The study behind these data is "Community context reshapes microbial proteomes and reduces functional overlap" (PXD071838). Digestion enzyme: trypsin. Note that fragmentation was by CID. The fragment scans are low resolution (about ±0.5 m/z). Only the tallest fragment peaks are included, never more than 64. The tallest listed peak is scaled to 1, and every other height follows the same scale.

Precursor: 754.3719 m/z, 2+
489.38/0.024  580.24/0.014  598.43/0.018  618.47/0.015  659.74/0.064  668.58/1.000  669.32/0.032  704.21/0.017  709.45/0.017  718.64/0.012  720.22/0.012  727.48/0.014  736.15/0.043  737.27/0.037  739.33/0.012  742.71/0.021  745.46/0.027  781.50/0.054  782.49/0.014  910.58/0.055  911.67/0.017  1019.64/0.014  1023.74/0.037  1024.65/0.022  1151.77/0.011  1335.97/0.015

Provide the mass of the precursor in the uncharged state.
1506.729 Da [(m/z − 1.00728) × 2].

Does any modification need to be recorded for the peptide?
The answer is no.

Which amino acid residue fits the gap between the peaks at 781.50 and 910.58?
The gap is 129.08, which matches glutamate (E), residue mass 129.04.

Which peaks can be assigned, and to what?
- y4, 489.38
- y5, 618.47
- y6, 781.50
- y7, 910.58
- y8, 1023.74
- y11^2, 668.58
- b6, 598.43
- b7, 727.48
- b9, 1019.64
- b7-H2O, 709.45
- prec-H2O^2, 745.46
- y6 isotope, 782.49
- y7 isotope, 911.67
- y8 isotope, 1024.65

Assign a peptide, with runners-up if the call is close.
TAPSQLEYESNIR (very strong)

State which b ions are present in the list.
b6, b7 and b9.

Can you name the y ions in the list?
y4, y5, y6, y7, y8 and y11.

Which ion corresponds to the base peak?
That's y11^2 at m/z 668.58, in other words the last 11 residues (PSQLEYESNIR), charge 2+.

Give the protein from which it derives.
Translation initiation factor IF-2 (infB, A0A1M6CDV7, Butyrivibrio fibrisolvens), residues 182 to 194.